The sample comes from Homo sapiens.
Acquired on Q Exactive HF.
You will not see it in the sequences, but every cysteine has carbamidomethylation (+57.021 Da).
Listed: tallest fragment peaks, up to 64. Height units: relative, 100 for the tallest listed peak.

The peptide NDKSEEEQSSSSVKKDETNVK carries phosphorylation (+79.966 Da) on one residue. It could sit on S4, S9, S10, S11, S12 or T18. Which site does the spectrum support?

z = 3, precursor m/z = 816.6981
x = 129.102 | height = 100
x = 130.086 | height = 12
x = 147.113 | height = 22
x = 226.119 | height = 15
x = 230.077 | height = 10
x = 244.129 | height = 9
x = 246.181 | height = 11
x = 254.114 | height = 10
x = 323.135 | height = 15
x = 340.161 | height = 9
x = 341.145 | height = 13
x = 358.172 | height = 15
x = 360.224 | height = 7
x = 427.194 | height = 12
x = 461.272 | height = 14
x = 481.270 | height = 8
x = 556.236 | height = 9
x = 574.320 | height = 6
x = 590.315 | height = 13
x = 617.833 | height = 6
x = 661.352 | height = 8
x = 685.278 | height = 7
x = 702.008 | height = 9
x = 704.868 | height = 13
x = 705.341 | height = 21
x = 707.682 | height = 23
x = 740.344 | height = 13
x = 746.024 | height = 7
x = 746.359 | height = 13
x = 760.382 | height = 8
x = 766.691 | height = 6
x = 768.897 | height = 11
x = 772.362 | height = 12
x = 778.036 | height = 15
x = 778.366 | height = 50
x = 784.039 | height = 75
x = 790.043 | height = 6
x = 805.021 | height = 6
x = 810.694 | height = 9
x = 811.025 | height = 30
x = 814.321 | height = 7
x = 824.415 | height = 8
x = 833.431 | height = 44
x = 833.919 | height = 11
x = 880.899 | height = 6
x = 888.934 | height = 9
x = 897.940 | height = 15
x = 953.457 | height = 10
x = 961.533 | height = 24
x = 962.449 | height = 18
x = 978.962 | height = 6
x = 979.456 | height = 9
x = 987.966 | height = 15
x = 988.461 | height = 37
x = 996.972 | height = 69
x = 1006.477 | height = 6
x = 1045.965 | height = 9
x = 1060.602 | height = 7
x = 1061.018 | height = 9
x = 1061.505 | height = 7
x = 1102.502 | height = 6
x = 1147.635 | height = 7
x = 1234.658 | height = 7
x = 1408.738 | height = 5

When tested against y13++ at 704.868, y14++ at 768.897 and y16++ at 897.940, the placement at S4 holds and the placement at S9 does not. The site that agrees with y13++ at 704.868, y14++ at 768.897 and y16++ at 897.940 is S4 and not S10. A modification at S4 accounts for y13++ at 704.868, y14++ at 768.897 and y16++ at 897.940, whereas one at S11 does not. S4 is the modified position, so the peptide reads NDKS[+79.9663]EEEQSSSSVKKDETNVK.

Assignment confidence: near certain, 98%
Annotation: y1+ (147.113); y2+ (246.181); y3+ (360.224); y4+ (461.272); y5+ (590.315); y6+ (705.341); y7+ (833.431); y8+ (961.533); y8++ (481.270); y9+ (1060.602); y10+ (1147.635); y10++ (574.320); y11+ (1234.658); y11++ (617.833); y12++ (661.352); y13+ (1408.738); y13++ (704.868); y14++ (768.897); y16++ (897.940); y18++ (1045.965); y19+++ (740.344); b2+ (230.077); b3+ (358.172); y1-H2O+ (129.102); y1-NH3+ (130.086); y14-NH3++ (760.382); y15-H2O++ (824.415); y16-H2O++ (888.934); y17-H2O++ (953.457); y18-H3PO4++ (996.972); y19-H3PO4++ (1061.018); b3-H2O+ (340.161); b3-NH3+ (341.145); b4-H3PO4+ (427.194); b5-H3PO4+ (556.236); b6-H3PO4+ (685.278); b7-H3PO4+ (814.321); b16-H3PO4++ (880.899); b20-H3PO4++ (1102.502); prec-H3PO4+++ (784.039); prec-H2O+++ (810.694); prec-NH3+++ (811.025); internal-DK (244.129); y19-H3PO4++ iso1 (1061.505)